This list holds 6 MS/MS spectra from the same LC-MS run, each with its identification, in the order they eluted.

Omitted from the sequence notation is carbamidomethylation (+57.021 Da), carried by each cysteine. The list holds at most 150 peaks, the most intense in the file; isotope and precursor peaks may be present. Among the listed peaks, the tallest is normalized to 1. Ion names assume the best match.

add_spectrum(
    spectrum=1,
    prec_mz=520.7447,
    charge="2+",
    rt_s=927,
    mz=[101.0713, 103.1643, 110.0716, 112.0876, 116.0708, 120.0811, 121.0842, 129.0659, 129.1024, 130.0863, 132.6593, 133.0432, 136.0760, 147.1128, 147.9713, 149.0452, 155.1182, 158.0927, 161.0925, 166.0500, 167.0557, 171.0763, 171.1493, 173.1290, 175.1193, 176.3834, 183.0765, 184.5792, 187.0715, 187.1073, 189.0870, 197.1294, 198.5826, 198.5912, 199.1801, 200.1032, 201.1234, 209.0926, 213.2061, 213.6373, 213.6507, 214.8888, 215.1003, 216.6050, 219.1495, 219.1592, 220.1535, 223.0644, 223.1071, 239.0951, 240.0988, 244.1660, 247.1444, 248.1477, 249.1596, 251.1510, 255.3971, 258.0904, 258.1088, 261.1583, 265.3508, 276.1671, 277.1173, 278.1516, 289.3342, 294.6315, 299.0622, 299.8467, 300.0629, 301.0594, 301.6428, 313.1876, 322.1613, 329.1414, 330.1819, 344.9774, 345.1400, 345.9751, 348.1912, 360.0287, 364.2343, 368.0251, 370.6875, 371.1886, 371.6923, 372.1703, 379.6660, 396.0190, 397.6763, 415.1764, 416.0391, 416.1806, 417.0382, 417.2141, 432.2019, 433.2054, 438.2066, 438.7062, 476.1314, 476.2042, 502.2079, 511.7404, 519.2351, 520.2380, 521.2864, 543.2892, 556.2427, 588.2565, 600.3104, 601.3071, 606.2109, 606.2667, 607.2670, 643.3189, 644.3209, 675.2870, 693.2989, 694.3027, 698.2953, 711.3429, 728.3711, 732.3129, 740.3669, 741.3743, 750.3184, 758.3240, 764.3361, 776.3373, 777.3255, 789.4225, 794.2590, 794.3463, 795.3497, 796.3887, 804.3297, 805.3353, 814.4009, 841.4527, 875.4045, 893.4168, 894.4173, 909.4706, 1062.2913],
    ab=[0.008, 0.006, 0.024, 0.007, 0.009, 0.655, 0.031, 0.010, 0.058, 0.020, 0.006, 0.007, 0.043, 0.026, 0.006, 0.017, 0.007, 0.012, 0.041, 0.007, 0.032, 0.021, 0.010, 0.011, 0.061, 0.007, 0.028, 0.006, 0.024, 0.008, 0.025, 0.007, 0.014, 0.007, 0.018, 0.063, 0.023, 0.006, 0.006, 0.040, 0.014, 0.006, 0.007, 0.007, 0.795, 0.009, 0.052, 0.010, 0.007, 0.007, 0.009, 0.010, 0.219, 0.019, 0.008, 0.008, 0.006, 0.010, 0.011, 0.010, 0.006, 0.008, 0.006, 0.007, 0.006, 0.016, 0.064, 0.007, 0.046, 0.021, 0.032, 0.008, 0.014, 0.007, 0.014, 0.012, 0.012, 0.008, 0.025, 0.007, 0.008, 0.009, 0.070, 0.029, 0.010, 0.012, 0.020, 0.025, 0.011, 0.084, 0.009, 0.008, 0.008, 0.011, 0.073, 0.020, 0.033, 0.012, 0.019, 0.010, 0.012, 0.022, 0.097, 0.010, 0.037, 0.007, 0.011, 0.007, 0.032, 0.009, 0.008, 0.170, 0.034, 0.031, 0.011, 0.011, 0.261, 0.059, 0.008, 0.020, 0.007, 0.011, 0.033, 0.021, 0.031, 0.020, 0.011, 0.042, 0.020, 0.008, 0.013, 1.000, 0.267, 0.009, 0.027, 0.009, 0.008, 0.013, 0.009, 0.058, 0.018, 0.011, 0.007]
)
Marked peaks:
175.12: y1
432.20: y3
606.27: y5
693.30: y6
794.35: y7
397.68: y7++
893.42: y8
247.14: b2
348.19: b3
158.09: y1-NH3
415.18: y3-NH3
502.21: y4-NH3
588.26: y5-H2O
294.63: y5-H2O++
675.29: y6-H2O
776.34: y7-H2O
777.33: y7-NH3
875.40: y8-H2O
438.21: y8-H2O++
330.18: b3-H2O
417.21: b4-H2O
219.15: a2
511.74: prec-H2O++
161.09: internal-TS-CO
171.08: internal-TS-H2O
173.13: internal-VT-CO
189.09: internal-TS
201.12: internal-VT
258.09: internal-PC
112.09: imm R-NH3
120.08: imm F
133.04: imm C(cam)
121.08: imm F iso1
220.15: a2 iso1
248.15: b2 iso1
416.18: y3-NH3 iso1
433.21: y3 iso1
438.71: y8-H2O++ iso1
607.27: y5 iso1
694.30: y6 iso1
795.35: y7 iso1
894.42: y8 iso1
Hits:
- FVTSSSPCR | confident, 99%
Stretches of unproven order: P7-C8

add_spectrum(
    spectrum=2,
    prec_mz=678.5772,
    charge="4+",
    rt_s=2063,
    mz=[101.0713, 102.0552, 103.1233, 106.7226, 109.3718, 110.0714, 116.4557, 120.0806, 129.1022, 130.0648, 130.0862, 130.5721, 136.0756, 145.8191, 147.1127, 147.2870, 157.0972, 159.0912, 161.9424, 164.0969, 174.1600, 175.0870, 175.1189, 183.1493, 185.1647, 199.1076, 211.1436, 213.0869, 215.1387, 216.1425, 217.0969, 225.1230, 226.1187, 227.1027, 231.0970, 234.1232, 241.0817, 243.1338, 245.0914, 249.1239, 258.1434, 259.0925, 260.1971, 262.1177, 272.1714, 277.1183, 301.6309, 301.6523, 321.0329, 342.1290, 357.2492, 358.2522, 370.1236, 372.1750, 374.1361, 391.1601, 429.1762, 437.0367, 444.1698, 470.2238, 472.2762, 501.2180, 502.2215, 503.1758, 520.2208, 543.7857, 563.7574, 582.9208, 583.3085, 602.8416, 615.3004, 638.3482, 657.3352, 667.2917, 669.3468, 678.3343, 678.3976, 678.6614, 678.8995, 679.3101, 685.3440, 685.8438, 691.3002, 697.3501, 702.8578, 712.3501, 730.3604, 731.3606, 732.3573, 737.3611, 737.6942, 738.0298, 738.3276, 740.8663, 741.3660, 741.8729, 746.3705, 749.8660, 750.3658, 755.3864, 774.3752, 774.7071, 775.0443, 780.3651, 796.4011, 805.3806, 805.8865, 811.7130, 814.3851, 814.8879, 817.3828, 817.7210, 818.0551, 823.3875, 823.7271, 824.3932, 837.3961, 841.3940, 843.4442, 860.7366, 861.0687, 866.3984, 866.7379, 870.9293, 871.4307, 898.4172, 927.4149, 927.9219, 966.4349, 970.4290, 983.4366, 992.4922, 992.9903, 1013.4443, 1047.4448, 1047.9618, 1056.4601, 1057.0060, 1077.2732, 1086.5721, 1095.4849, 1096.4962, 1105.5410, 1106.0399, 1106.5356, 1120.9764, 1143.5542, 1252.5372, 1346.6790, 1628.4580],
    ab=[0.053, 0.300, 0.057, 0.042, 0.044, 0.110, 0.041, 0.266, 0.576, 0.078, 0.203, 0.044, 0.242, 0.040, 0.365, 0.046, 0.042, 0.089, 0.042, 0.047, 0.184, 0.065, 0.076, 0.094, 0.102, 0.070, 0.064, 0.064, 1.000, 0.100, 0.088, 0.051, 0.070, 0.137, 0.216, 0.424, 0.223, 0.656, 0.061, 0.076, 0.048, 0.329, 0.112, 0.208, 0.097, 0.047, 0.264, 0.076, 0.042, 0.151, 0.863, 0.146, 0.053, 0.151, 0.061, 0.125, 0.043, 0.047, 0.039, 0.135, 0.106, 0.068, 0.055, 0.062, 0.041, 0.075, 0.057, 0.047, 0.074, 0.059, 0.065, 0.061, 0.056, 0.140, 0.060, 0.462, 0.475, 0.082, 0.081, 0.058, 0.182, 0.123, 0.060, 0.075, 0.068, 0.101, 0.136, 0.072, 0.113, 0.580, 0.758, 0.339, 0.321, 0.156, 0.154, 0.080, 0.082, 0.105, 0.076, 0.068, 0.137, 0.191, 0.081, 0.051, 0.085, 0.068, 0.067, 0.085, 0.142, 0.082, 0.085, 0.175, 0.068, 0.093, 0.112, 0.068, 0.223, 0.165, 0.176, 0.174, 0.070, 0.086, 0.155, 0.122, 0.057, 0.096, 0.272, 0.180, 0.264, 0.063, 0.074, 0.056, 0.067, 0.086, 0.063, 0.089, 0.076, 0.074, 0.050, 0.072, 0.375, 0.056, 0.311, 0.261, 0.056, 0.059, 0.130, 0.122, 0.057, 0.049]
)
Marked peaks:
147.11: y1
260.20: y2
357.25: y3
472.28: y4
730.36: y6
843.44: y7
1086.57: y9
543.79: y9++
685.34: y12++
749.87: y13++
814.39: y14++
870.93: y15++
992.49: y17++
1057.01: y18++
1105.54: y19++
737.36: y19+++
823.39: y21+++
866.40: y22+++
243.13: b2
372.18: b3
501.22: b4
970.43: b8
129.10: y1-H2O
130.09: y1-NH3
583.31: y5-H2O
712.35: y6-H2O
740.87: y13-H2O++
805.38: y14-H2O++
225.12: b2-H2O
691.30: b12-NH3++
215.14: a2
342.13: internal-PED
470.22: internal-PEDK
102.06: imm E
216.14: a2 iso1
358.25: y3 iso1
502.22: b4 iso1
685.84: y12++ iso1
731.36: y6 iso1
737.69: y19+++ iso1
738.03: y19+++ iso2
741.37: y13-H2O++ iso1
741.87: y13-H2O++ iso2
750.37: y13++ iso1
805.89: y14-H2O++ iso1
814.89: y14++ iso1
823.73: y21+++ iso1
866.74: y22+++ iso1
871.43: y15++ iso1
992.99: y17++ iso1
1106.04: y19++ iso1
1106.54: y19++ iso2
Hits:
- LEEEPEDKLEEGPEDKLEEDPLK with an M+1 precursor | confident, 99%
Stretches of unproven order: D7-K8, G12-E14, D15-K16

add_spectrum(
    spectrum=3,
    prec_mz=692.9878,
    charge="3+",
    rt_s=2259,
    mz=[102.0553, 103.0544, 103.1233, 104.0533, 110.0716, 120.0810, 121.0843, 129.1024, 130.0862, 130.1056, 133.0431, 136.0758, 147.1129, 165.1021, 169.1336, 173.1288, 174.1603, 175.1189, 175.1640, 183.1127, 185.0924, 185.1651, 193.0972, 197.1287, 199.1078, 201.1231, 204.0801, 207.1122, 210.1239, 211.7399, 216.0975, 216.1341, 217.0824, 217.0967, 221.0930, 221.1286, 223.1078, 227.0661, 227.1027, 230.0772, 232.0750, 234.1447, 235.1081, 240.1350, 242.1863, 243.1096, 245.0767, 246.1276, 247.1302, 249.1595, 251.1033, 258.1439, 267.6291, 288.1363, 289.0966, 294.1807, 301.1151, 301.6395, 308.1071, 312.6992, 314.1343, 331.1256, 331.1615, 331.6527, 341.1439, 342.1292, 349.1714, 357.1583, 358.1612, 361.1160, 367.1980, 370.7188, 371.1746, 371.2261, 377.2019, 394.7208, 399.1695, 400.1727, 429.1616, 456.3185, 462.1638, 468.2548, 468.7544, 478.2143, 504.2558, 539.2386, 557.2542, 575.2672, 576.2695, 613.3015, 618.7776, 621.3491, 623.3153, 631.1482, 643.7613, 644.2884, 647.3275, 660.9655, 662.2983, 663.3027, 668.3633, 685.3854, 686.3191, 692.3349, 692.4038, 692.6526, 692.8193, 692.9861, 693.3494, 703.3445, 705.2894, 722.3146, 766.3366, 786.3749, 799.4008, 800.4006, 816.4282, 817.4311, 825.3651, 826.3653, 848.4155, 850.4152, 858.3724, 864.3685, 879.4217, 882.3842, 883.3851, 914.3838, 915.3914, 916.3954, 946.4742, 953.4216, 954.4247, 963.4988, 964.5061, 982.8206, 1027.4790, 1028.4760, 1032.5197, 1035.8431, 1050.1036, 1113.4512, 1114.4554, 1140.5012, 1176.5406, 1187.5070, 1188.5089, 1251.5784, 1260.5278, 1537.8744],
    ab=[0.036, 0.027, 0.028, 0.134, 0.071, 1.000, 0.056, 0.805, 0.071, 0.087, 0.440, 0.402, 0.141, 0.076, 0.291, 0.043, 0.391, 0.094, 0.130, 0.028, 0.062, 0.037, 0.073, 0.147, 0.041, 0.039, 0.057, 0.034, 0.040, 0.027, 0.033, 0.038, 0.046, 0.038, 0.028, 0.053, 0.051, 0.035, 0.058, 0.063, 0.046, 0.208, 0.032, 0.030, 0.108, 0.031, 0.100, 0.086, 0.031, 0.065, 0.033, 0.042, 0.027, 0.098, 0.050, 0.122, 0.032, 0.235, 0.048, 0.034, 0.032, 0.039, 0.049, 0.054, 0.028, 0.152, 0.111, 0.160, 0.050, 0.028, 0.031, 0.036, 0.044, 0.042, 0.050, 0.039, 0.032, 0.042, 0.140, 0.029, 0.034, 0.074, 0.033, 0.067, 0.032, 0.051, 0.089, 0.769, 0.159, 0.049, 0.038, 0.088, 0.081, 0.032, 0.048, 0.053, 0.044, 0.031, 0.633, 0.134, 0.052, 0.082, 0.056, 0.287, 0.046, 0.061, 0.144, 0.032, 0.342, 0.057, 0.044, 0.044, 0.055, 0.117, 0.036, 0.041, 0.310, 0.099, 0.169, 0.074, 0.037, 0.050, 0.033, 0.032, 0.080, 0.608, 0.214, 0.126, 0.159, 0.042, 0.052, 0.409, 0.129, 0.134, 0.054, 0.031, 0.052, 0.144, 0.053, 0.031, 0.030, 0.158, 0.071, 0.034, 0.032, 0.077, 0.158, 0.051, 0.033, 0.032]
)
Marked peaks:
147.11: y1
234.14: y2
349.17: y3
478.21: y4
575.27: y5
288.14: y5++
662.30: y6
331.65: y6++
825.37: y7
882.38: y8
953.42: y9
1113.45: y10
1260.53: y11
242.19: b2
456.32: b4
685.39: b6
816.43: b7
963.50: b8
1251.58: b11
129.10: y1-H2O
130.09: y1-NH3
216.13: y2-H2O
331.16: y3-H2O
557.25: y5-H2O
644.29: y6-H2O
864.37: y8-H2O
169.13: b3-H2O++
668.36: b6-NH3
799.40: b7-NH3
946.47: b8-NH3
692.65: prec+++
185.09: internal-SP
193.10: internal-GY-CO
199.11: internal-PE-CO
204.08: internal-CA-CO
217.08: internal-TD
221.09: internal-GY
223.11: internal-YS-CO
227.07: internal-ED-H2O
227.10: internal-PE
230.08: internal-DN
232.08: internal-CA
245.08: internal-ED
251.10: internal-YS
289.10: internal-CAG
308.11: internal-FC
314.13: internal-SPE
331.13: internal-TDN
342.13: internal-PED
361.12: internal-DNM
429.16: internal-SPED
462.16: internal-TDNM
102.06: imm E
104.05: imm M
120.08: imm F
133.04: imm C(cam)
136.08: imm Y
121.08: imm F iso1
130.11: y1-H2O iso1
576.27: y5 iso1
663.30: y6 iso1
692.99: prec+++ iso1
800.40: b7-NH3 iso1
817.43: b7 iso1
826.37: y7 iso1
883.39: y8 iso1
954.42: y9 iso1
964.51: b8 iso1
1114.46: y10 iso1
Hits:
- IKITDNMFCAGYSPEDSK with an M+1 precursor | confident, 99%
Stretches of unproven order: I1-K2, I3-T4, D5-N6

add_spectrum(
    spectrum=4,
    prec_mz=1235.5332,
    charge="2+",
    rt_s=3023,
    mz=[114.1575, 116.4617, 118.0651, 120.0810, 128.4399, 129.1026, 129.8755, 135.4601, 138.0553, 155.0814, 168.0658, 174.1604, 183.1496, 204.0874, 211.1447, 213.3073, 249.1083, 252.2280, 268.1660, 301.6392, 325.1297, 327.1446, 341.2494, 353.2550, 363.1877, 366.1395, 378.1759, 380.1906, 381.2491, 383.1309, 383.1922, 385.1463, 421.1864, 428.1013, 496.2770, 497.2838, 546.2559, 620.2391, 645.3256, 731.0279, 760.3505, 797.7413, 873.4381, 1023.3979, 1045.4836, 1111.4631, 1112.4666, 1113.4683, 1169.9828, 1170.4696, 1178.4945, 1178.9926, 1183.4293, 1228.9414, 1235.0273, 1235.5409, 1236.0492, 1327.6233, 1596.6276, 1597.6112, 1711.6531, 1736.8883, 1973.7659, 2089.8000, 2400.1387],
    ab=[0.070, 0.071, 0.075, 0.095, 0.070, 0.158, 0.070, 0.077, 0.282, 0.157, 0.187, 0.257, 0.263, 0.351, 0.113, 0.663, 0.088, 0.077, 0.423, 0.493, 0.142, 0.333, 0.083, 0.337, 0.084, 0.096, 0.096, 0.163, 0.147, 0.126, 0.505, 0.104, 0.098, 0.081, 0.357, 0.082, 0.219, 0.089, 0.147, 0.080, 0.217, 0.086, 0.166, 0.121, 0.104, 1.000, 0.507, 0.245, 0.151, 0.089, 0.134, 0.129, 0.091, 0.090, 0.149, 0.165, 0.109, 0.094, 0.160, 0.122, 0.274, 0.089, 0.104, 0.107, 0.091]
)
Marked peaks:
249.11: y2
1023.40: y9
1183.43: y10
1596.63: y14
1711.65: y15
1973.77: y17
1178.49: y21++
211.14: b2
268.17: b3
381.25: b4
496.28: b5
873.44: b8
1045.48: b10
1169.98: y21-NH3++
183.15: a2
353.26: a4
1235.03: prec++
383.19: internal-PGID
546.26: internal-PGIDY
645.33: internal-PGIDYV
120.08: imm F
497.28: b5 iso1
1178.99: y21++ iso1
Hits:
- LPGIDYVN(deam)GDLQCHSFDSSNTE with an M+1 precursor | fairly confident, 90%
Stretches of unproven order: Y6-V7, G9-D10, L11-Q12, H14-N20, T21-E22

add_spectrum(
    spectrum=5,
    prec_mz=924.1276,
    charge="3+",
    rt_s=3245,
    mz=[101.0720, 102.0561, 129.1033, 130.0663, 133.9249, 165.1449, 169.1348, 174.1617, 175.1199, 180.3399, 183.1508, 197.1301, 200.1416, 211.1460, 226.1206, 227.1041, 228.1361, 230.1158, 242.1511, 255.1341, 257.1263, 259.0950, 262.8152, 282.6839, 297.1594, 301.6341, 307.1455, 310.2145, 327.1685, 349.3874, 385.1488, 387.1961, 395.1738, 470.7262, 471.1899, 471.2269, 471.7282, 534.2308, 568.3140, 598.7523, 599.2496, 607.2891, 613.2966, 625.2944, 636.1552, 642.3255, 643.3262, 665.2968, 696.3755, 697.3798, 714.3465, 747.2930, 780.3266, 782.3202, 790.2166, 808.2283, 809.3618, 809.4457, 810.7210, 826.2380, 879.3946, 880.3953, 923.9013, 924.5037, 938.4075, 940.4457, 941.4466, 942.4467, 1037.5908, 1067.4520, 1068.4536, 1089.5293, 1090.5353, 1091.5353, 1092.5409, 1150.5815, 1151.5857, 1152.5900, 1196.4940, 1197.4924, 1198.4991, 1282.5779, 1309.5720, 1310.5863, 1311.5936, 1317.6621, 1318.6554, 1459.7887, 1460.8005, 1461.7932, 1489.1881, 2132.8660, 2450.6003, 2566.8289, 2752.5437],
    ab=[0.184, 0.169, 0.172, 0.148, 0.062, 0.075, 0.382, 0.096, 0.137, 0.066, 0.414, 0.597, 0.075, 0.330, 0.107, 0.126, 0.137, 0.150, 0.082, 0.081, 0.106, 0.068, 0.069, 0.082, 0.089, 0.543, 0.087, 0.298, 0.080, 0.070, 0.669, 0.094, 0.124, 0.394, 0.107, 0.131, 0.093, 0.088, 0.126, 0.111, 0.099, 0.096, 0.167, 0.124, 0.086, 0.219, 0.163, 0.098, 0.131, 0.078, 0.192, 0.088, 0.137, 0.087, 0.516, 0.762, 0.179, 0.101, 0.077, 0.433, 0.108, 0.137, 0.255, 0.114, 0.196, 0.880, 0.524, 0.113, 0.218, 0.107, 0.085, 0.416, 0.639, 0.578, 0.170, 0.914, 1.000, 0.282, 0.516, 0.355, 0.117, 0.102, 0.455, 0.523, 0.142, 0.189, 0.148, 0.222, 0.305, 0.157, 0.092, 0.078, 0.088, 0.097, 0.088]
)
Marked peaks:
175.12: y1
387.20: y3
613.30: y5
714.35: y6
940.45: y8
470.73: y8++
1150.58: y10
1459.79: y13
809.36: b7
938.41: b8
1067.45: b9
534.23: b9++
1196.49: b10
598.75: b10++
1309.57: b11
310.21: internal-IPV
102.06: imm E
471.23: y8++ iso1
471.73: y8++ iso2
599.25: b10++ iso1
941.45: y8 iso1
942.45: y8 iso2
1068.45: b9 iso1
1151.59: y10 iso1
1152.59: y10 iso2
1197.49: b10 iso1
1198.50: b10 iso2
1310.59: b11 iso1
1311.59: b11 iso2
1460.80: y13 iso1
1461.79: y13 iso2
Hits:
- IHGGEEWEEEIPVLPIPETPEPDR with an M+2 precursor | fairly confident, 90%
Stretches of unproven order: I1-W7, P12-L14, P15-I16, P17-E18, P20-E21, P22-D23

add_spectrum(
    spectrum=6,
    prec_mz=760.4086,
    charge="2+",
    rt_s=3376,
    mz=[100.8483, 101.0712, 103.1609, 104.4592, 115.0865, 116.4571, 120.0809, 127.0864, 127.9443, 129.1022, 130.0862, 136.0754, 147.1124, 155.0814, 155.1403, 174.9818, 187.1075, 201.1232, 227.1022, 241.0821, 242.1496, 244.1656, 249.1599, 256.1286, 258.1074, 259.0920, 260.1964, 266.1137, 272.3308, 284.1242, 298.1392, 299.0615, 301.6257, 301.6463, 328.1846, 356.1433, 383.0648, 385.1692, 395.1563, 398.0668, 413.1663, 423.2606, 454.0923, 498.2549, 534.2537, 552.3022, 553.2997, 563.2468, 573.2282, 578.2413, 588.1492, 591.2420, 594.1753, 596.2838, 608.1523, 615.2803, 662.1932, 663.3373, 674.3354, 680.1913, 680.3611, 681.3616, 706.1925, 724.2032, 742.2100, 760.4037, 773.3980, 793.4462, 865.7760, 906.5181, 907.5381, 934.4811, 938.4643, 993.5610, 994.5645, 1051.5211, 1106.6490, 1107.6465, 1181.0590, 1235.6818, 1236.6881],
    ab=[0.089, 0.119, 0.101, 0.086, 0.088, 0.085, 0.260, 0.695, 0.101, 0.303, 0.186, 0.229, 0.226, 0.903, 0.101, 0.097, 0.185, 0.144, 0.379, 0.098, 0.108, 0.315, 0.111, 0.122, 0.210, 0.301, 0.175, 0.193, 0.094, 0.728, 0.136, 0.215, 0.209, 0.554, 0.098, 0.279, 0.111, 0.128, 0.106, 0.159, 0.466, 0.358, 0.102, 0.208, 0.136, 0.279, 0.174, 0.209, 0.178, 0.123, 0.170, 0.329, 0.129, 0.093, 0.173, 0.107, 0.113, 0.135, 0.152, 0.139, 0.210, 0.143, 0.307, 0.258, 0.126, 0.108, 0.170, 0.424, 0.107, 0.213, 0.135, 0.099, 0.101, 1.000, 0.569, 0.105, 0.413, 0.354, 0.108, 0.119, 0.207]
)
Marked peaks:
147.11: y1
260.20: y2
423.26: y3
552.30: y4
680.36: y5
793.45: y6
993.56: y8
1106.65: y9
1235.68: y10
155.08: b2
284.12: b3
413.17: b4
129.10: y1-H2O
130.09: y1-NH3
663.34: y5-NH3
266.11: b3-H2O
395.16: b4-H2O
127.09: a2
256.13: a3
385.17: a4
201.12: internal-LS
227.10: internal-PE
241.08: internal-EE-H2O
242.15: internal-LQ
258.11: internal-QE
259.09: internal-EE
356.14: internal-PEE
534.25: internal-LQEY
101.07: imm Q
136.08: imm Y
681.36: y5 iso1
994.56: y8 iso1
1107.65: y9 iso1
1236.69: y10 iso1
Hits:
- GPEELSLLQEYLK with an M+1 precursor | confident, 99%
Stretches of unproven order: G1-P2, S6-L7

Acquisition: The origin of the sample is Xenopus laevis. The study characterises the protein composition of calvaria (frontoparietal) bone from metamorphic Xenopus laevis tadpoles, to compare variation between sister proteins produced by gene duplication. Bone matrix proteins were extracted sequentially with guanidine (E1) and then EDTA (E2) and analysed by shotgun proteomics. Sample conditions: material: calvaria bone (frontoparietal); time: stage NF60 (metamorphic tadpole). The digesting enzyme was trypsin. The instrument in this experiment was Q Exactive HF-X; ions were fragmented by HCD.